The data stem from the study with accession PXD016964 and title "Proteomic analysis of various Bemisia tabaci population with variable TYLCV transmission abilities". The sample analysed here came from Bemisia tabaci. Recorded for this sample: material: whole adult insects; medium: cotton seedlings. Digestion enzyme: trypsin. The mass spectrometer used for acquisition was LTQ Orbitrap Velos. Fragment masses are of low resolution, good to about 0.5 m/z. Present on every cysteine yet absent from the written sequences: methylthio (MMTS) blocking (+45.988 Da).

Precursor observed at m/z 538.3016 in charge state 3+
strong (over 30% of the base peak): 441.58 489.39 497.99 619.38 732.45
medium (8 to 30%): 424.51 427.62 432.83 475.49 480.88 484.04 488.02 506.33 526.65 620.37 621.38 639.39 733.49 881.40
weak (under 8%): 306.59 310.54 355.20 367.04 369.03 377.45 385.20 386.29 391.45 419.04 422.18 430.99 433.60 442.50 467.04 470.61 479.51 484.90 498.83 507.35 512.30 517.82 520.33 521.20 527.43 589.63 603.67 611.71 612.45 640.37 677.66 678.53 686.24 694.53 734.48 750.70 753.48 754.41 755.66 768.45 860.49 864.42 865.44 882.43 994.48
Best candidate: IQHFLNQIIDMLK, probability 0.99
Mods: none
Theoretical neutral mass: 1611.8807 Da
Mass error: +1.4 ppm
Protein match: Uncharacterized protein (BEMITA_LOCUS12434, A0A9P0AL26)
Residues: 50-62
Order taken from the database: I1-L5, D10-K13
Peak assignments: 441.58 b7^2, 488.02 y8^2, 497.99 b8^2, 506.33 y4, 507.35 y4 M+1, 619.38 y5, 620.37 y5 M+1, 639.39 b5, 732.45 y6, 733.49 y6 M+1, 753.48 b6, 754.41 b6 M+1, 860.49 y7, 881.40 b7, 882.43 b7 M+1, 994.48 b8